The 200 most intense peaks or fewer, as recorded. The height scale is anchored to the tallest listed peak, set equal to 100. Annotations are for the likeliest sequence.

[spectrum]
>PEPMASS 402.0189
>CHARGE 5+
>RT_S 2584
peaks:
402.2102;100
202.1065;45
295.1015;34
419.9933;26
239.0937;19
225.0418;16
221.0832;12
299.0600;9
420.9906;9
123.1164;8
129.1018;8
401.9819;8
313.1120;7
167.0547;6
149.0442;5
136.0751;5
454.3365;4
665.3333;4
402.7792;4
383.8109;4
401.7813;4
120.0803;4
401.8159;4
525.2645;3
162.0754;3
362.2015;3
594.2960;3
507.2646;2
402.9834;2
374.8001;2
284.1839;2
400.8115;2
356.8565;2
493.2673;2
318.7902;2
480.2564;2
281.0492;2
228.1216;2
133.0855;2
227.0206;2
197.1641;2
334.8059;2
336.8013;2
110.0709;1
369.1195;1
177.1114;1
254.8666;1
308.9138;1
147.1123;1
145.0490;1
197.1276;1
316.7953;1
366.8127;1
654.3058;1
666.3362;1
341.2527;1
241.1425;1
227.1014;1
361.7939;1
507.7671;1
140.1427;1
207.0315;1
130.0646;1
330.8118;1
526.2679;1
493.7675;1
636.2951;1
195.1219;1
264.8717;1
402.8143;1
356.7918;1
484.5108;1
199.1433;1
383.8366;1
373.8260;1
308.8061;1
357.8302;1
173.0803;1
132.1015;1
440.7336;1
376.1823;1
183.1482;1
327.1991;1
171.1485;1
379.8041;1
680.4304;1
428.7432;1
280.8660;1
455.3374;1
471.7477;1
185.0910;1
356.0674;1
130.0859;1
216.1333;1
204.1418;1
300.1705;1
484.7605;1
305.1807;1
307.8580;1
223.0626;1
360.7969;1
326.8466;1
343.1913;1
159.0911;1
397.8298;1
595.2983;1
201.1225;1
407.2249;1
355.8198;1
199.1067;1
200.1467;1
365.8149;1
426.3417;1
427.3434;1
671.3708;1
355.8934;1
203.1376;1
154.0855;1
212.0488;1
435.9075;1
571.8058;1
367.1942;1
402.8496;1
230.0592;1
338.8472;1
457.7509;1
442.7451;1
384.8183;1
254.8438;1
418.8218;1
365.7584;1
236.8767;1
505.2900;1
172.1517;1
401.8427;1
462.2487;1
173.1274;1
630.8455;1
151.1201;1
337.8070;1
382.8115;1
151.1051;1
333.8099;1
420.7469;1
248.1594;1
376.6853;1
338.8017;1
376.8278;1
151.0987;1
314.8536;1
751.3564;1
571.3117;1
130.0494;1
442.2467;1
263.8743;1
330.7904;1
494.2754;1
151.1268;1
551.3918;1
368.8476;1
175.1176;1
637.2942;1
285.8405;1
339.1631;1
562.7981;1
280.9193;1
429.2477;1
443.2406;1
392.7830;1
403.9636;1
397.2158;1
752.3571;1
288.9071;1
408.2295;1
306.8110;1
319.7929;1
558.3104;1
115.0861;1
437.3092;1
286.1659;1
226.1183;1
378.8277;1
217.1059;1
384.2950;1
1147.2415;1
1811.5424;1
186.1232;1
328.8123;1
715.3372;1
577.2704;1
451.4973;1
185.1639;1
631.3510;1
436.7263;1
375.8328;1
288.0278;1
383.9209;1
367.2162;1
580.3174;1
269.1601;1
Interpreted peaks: 665.3333 [y6]; 120.0803 [imm(F)]; 594.2960 [y5]; 507.2646 [b8(2+)]; 480.2564 [y4]; 666.3362 [y6 13C]; 507.7671 [b8(2+) 13C]; 440.7336 [y8(2+)]; 300.1705 [b5(2+)]; 159.0911 [imm(W)]; 595.2983 [y5 13C]; 671.3708 [b11(2+)]; 442.7451 [b7(2+)]; 462.2487 [y4-18]; 397.2158 [y7(2+)]; 577.2704 [y5-17]
Sequences that fit:
1) ATNRRVWELSKANSRFA [0.90]
Mods: none
Chemical formula: C87H140N30O25
Calculated monoisotopic mass: 2005.0606 Da
Bond coverage: 8 of 16
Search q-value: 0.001
Taxon: Homo sapiens
Neutral mass: 2005.058 Da

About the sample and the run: This sample is of Homo sapiens origin. No protease digestion was performed before the peptides were measured. The measurements used LTQ Orbitrap as the mass spectrometer and HCD for fragmentation.